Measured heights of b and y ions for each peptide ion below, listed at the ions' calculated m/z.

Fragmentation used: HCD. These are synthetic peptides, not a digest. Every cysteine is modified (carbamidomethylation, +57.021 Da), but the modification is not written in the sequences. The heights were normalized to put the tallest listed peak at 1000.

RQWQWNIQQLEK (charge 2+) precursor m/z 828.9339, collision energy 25
147.113, 666 <y1>
276.155, 761 <y2>
285.167, 94 <b2>
389.239, 641 <y3>
450.217, 96 <b6++>
471.246, 179 <b3>
506.759, 164 <b7++>
517.298, 455 <y4>
570.789, 301 <b8++>
599.305, 361 <b4>
634.818, 841 <b9++>
645.357, 504 <y5>
691.360, 575 <b10++>
755.881, 383 <b11++>
758.441, 148 <y6>
785.384, 381 <b5>
872.484, 235 <y7>
899.427, 425 <b6>
1012.511, 1000 <b7>
1058.563, 165 <y8>
1140.570, 926 <b8>
1268.628, 716 <b9>
1372.701, 63 <y10>
1381.712, 625 <b10>
1500.759, 95 <y11>
1510.755, 726 <b11>

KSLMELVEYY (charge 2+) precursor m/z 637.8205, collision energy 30
182.081, 937 <y1>
329.218, 18 <b3>
345.145, 667 <y2>
351.696, 16 <b6++>
401.231, 35 <b7++>
460.259, 57 <b4>
465.752, 28 <b8++>
474.187, 38 <y3>
573.255, 9 <y4>
589.301, 118 <b5>
702.385, 274 <b6>
801.454, 416 <b7>
930.496, 1000 <b8>
1093.560, 343 <b9>

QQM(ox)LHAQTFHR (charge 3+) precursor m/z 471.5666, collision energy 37
156.593, 49 <y2++>
175.119, 1000 <y1>
280.651, 36 <y4++>
312.178, 368 <y2>
448.728, 376 <y7++>
459.246, 461 <y3>
505.270, 32 <y8++>
560.294, 706 <y4>
654.303, 41 <b5>
688.353, 480 <y5>
725.340, 35 <b6>
759.390, 878 <y6>
896.449, 132 <y7>

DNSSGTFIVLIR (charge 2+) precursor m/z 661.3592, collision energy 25
175.119, 262 <y1>
230.077, 898 <b2>
288.203, 270 <y2>
317.109, 290 <b3>
401.287, 563 <y3>
404.141, 53 <b4>
431.281, 24 <y7++>
461.163, 36 <b5>
500.355, 577 <y4>
546.824, 58 <y10++>
562.210, 60 <b6>
603.846, 11 <y11++>
613.440, 527 <y5>
709.279, 45 <b7>
760.508, 735 <y6>
822.363, 43 <b8>
861.556, 415 <y7>
918.577, 1000 <y8>
921.431, 60 <b9>
1005.609, 831 <y9>
1034.515, 44 <b10>
1092.641, 721 <y10>
1147.599, 27 <b11>

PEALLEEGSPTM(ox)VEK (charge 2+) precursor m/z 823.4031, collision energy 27
147.113, 98 <y1>
227.103, 520 <b2>
276.155, 124 <y2>
298.140, 1000 <b3>
375.224, 105 <y3>
411.224, 760 <b4>
522.259, 89 <y4>
524.308, 391 <b5>
618.295, 25 <y11++>
653.350, 250 <b6>
720.360, 361 <y6>
782.393, 233 <b7>
807.392, 171 <y7>
839.415, 50 <b8>
864.413, 481 <y8>
926.447, 136 <b9>
993.456, 437 <y9>
1122.498, 605 <y10>
1235.582, 458 <y11>
1348.667, 126 <y12>
1370.651, 35 <b13>
1419.704, 165 <y13>

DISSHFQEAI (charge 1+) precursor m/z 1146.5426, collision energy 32
229.118, 85 <b2>
316.150, 41 <b3>
403.182, 23 <b4>
460.240, 45 <y4>
540.241, 1000 <b5>
607.309, 49 <y5>
687.310, 907 <b6>
744.367, 263 <y6>
815.368, 650 <b7>
831.400, 79 <y7>
918.432, 87 <y8>
944.411, 689 <b8>
1015.448, 425 <b9>

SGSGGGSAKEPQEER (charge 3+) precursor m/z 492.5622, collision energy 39
145.061, 395 <b2>
175.119, 357 <y1>
232.093, 37 <b3>
304.162, 215 <y2>
329.661, 115 <y5++>
433.204, 96 <y3>
458.230, 53 <y7++>
493.749, 21 <y8++>
537.265, 11 <y9++>
561.263, 106 <y4>
565.775, 38 <y10++>
594.286, 69 <y11++>
622.797, 100 <y12++>
658.315, 1000 <y5>
666.313, 21 <y13++>
787.358, 296 <y6>
915.453, 145 <y7>
986.490, 56 <y8>
1073.522, 16 <y9>
1130.544, 16 <y10>

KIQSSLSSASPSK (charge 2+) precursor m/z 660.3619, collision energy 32
147.113, 174 <y1>
234.145, 129 <y2>
242.186, 229 <b2>
331.198, 984 <y3>
370.245, 169 <b3>
418.230, 314 <y4>
457.277, 51 <b4>
489.267, 88 <y5>
495.267, 21 <b10++>
539.772, 51 <y11++>
543.793, 13 <b11++>
544.309, 62 <b5>
576.299, 165 <y6>
587.309, 25 <b12++>
596.314, 13 <y12++>
657.393, 82 <b6>
663.331, 357 <y7>
744.425, 54 <b7>
776.415, 208 <y8>
831.457, 50 <b8>
863.447, 277 <y9>
902.494, 99 <b9>
950.479, 767 <y10>
989.526, 306 <b10>
1078.537, 1000 <y11>
1173.611, 88 <b12>
1191.622, 447 <y12>

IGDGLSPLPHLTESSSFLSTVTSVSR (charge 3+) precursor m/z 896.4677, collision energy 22
171.113, 37 <b2>
175.119, 52 <y1>
262.151, 146 <y2>
286.140, 75 <b3>
343.161, 153 <b4>
361.219, 99 <y3>
375.211, 8 <y7++>
418.727, 15 <y8++>
448.251, 290 <y4>
456.245, 247 <b5>
475.269, 29 <y9++>
494.267, 15 <b10++>
543.277, 165 <b6>
548.803, 29 <y10++>
549.299, 659 <y5>
550.809, 27 <b11++>
592.320, 15 <y11++>
601.332, 27 <b12++>
635.836, 13 <y12++>
640.330, 16 <b7>
648.367, 350 <y6>
665.854, 52 <b13++>
679.352, 10 <y13++>
709.370, 53 <b14++>
743.873, 78 <y14++>
749.415, 401 <y7>
752.886, 88 <b15++>
753.414, 136 <b8>
794.397, 21 <y15++>
796.402, 155 <b16++>
836.447, 1000 <y8>
869.936, 428 <b17++>
919.468, 13 <y17++>
926.478, 521 <b18++>
949.531, 369 <y9>
967.995, 138 <y18++>
969.994, 154 <b19++>
987.526, 22 <b10>
1020.518, 62 <b20++>
1024.537, 17 <y19++>
1070.052, 78 <b21++>
1073.063, 315 <y20++>
1096.600, 115 <y10>
1100.610, 18 <b11>
1116.579, 324 <y21++>
1120.576, 70 <b22++>
1164.092, 19 <b23++>
1173.121, 17 <y22++>
1183.632, 78 <y11>
1201.632, 41 <y23++>
1201.658, 41 <b12>
1213.626, 22 <b24++>
1257.142, 9 <b25++>
1259.145, 27 <y24++>
1270.664, 28 <y12>
1287.656, 46 <y25++>
1330.700, 10 <b13>
1357.696, 25 <y13>
1486.738, 13 <y14>
1738.865, 10 <b17>

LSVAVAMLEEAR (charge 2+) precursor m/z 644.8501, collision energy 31
175.119, 114 <y1>
201.123, 191 <b2>
246.156, 108 <y2>
300.192, 152 <b3>
371.229, 307 <b4>
374.687, 9 <y6++>
375.199, 82 <y3>
459.739, 16 <y8++>
470.297, 50 <b5>
504.241, 181 <y4>
541.334, 20 <b6>
617.325, 247 <y5>
672.375, 15 <b7>
748.366, 415 <y6>
819.403, 1000 <y7>
918.471, 489 <y8>
989.508, 472 <y9>
1043.544, 5 <b10>
1088.577, 105 <y10>
1175.609, 68 <y11>

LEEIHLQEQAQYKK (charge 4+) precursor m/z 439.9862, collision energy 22
147.113, 52 <y1>
243.134, 282 <b2>
275.208, 22 <y2>
283.668, 12 <y4++>
311.663, 32 <b5++>
319.187, 34 <y5++>
368.205, 12 <b6++>
372.177, 36 <b3>
379.208, 25 <y9+++>
383.216, 34 <y6++>
424.895, 93 <y10+++>
432.235, 19 <b7++>
438.271, 117 <y3>
447.738, 38 <y7++>
462.589, 147 <y11+++>
485.261, 5 <b4>
496.756, 39 <b8++>
505.604, 842 <y12+++>
511.767, 65 <y8++>
537.611, 56 <b13+++>
548.618, 1000 <y13+++>
560.785, 57 <b9++>
566.330, 104 <y4>
568.309, 143 <y9++>
596.304, 30 <b10++>
622.320, 43 <b5>
636.838, 176 <y10++>
660.333, 6 <b11++>
693.380, 89 <y11++>
757.902, 10 <y12++>
765.425, 23 <y6>
863.462, 10 <b7>
894.468, 24 <y7>
992.505, 9 <b8>